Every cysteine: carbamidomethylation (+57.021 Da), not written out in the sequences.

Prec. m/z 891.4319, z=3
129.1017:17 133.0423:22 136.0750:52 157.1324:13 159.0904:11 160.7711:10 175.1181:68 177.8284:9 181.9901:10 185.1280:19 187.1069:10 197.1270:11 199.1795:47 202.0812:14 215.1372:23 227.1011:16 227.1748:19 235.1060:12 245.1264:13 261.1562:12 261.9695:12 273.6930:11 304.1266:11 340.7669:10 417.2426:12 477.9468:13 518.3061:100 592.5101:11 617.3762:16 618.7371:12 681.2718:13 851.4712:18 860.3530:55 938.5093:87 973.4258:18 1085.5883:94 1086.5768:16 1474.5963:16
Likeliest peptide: ICREDADISNDGGAIFSSFVPFVR (prob. 90%)
Mass error: +1.4 ppm
Bond coverage: 9 of 23
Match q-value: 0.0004
From protein: Death domain-containing protein (TRIADDRAFT_24276, B3RVS2)
Ion assignments: {"imm(C(cam))": 133.0423, "int(AI-CO)": 157.1324, "y1": 175.1181, "int(AI)": 185.1280, "int(VP)": 197.1270, "int(SN)": 202.0812, "int(FS)": 235.1060, "int(PF)": 245.1264, "int(IF)": 261.1562, "y7-H2O²⁺": 417.2426, "y4": 518.3061, "y5": 617.3762, "y7": 851.4712, "b7": 860.3530, "y8": 938.5093, "b8": 973.4258, "y9": 1085.5883, "b14": 1474.5963}

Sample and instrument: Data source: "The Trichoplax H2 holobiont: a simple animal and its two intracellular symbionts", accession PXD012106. Taxon: Trichoplax sp. H2. Sample details: material: whole animals. Protease for the digest: trypsin. Measured on Q Exactive (HCD).